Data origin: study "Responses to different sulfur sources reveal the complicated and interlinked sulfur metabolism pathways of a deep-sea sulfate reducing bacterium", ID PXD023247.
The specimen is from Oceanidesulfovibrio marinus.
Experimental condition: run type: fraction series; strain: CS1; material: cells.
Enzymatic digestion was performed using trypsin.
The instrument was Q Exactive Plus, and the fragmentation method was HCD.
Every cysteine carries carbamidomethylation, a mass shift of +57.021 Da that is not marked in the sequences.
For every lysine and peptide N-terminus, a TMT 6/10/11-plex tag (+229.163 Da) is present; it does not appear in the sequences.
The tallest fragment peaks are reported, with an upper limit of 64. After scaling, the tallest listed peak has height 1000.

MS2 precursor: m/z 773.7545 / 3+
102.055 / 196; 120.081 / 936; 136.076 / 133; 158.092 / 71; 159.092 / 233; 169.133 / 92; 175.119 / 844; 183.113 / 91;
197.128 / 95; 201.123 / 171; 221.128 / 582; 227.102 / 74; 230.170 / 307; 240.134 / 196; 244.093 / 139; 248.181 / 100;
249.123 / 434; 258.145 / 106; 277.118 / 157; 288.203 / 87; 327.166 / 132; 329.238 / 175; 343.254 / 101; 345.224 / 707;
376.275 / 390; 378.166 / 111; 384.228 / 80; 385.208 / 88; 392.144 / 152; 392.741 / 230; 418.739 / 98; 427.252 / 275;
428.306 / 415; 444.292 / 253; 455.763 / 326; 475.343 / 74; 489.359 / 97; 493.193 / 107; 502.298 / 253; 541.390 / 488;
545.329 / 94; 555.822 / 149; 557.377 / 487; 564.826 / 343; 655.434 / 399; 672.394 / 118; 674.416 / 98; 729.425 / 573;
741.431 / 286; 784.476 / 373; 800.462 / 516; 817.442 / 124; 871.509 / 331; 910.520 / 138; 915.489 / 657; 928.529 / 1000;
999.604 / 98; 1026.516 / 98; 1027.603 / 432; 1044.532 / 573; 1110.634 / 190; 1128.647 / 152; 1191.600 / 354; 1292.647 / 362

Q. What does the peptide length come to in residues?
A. Residue count: 20.

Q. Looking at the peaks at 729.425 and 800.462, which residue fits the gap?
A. The difference is 71.037, which corresponds to alanine (A), residue mass 71.037.

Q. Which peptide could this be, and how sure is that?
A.
* VVINESGVTFEDAGDLVGLR (99%)

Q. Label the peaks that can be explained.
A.
- immonium E, 102.055
- immonium F, 120.081
- y1-NH3, 158.092
- y1, 175.119
- internal-VT-H2O, 183.113
- internal-VT, 201.123
- internal-TF-CO, 221.128
- whole tag, 230.170
- internal-GVT-H2O, 240.134
- internal-NE, 244.093
- internal-TF, 249.123
- internal-GVT, 258.145
- internal-FE, 277.118
- y2, 288.203
- b1, 329.238
- y3, 345.224
- internal-TFE, 378.166
- internal-GDLV, 385.208
- internal-FED, 392.144
- b2, 428.306
- y4, 444.292
- internal-TFED, 493.193
- b3, 541.390
- y5, 557.377
- b4, 655.434
- y7, 729.425
- b5, 784.476
- y8, 800.462
- b6, 871.509
- b7-H2O, 910.520
- y9, 915.489
- b7, 928.529
- a8, 999.604
- y10-H2O, 1026.516
- b8, 1027.603
- y10, 1044.532
- b9-H2O, 1110.634
- b9, 1128.647
- y11, 1191.600
- y12, 1292.647

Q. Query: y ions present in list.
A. y1, y2, y3, y4, y5, y7, y8, y9, y10, y11 and y12.

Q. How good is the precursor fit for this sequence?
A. By calculation the m/z is 773.7513, which means an error of +4.1 ppm.

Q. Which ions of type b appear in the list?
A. b1, b2, b3, b4, b5, b6, b7, b8 and b9.